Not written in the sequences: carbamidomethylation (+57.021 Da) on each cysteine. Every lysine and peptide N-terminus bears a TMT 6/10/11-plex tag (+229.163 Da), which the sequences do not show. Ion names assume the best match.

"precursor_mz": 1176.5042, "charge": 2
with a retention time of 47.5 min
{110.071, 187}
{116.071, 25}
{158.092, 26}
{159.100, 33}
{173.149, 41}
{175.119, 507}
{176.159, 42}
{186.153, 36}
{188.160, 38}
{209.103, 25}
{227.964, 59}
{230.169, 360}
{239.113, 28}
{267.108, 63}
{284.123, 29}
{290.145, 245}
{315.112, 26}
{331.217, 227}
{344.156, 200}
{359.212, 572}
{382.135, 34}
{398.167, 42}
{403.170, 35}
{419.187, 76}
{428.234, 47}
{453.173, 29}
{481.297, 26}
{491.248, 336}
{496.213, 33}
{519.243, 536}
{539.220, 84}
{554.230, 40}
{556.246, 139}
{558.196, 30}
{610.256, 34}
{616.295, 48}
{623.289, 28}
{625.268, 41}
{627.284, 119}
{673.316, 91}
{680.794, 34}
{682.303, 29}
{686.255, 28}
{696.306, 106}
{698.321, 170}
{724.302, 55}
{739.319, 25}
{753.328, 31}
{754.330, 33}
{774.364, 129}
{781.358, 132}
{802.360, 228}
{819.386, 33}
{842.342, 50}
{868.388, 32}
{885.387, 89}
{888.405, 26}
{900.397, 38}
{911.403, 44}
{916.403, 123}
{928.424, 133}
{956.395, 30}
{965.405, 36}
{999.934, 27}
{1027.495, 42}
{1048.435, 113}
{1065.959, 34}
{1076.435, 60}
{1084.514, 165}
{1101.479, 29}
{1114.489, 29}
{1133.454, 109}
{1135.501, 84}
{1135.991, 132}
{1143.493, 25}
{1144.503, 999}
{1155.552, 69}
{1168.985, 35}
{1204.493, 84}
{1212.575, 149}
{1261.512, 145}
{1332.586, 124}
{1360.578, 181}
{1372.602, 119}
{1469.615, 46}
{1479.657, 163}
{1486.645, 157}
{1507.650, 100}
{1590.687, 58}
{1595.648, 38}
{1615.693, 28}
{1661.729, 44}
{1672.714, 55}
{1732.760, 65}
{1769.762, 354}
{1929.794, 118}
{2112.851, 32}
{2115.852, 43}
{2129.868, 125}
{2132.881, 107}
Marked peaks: 175.119 = y1 +R, 290.145 = y2 +D, 419.187 = y3 +E, 556.246 = y4 +H, 627.284 = y5 +A, 698.321 = y6 +A, 359.212 = b1 +E, 519.243 = b2 +C, 616.295 = b3 +P, 673.316 = b4 +G, 802.360 = b5 +E, 916.403 = b6 +N, 1076.435 = b7 +C, 1133.454 = b8 +G, 1204.493 = b9 +A, 1261.512 = b10 +G, 1360.578 = b11 +V, 1507.650 = b12 +F, 158.092 = y1-NH3, 539.220 = y4-NH3, 610.256 = y5-NH3, 781.358 = y7-CH4SO, 928.424 = y8-CH4SO, 1027.495 = y9-CH4SO, 1084.514 = y10-CH4SO, 1155.552 = y11-CH4SO, 1212.575 = y12-CH4SO, 1372.602 = y13-CH4SO, 1486.645 = y14-CH4SO, 1615.693 = y15-CH4SO, 1672.714 = y16-CH4SO, 1769.762 = y17-CH4SO, 1929.794 = y18-CH4SO, 1590.687 = b13-CH4SO, 1661.729 = b14-CH4SO, 1732.760 = b15-CH4SO, 331.217 = a1, 491.248 = a2, 774.364 = a5, 888.405 = a6, 1048.435 = a7, 1332.586 = a11, 1479.657 = a12, 1144.503 = precursor-CH4SO^2+, 209.103 = int AH, 239.113 = int HE-CO, 267.108 = int HE, 284.123 = int PGE, 315.112 = int CPG, 382.135 = int HED, 398.167 = int PGEN, 453.173 = int AHED, 558.196 = int PGENC, 110.071 = immonium H, 230.169 = whole tag
Rank 1: ECPGENCGAGVFM[+15.9949]AAHEDR [confident]
PTMs: oxidation on M13 | Calculated monoisotopic mass: 2350.9932 Da | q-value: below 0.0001 | From protein: Ubiquitin-ribosomal protein eS31 fusion protein (RpS27A, P15357)

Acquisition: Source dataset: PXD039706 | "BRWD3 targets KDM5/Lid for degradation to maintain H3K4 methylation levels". Material from Drosophila melanogaster was analysed. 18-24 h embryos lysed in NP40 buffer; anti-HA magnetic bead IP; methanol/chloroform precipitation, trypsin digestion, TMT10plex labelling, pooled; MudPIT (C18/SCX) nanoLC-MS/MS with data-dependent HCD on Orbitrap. The sample: material: embryos; time: 18-24 h after egg laying; extract: anti-HA immunoprecipitation; mixed conditions: BRWD3-HA IP and Oregon-R control IP, 3 replicates each. Digestion protease: trypsin. Instrument used: Orbitrap Fusion. Fragmentation used: HCD.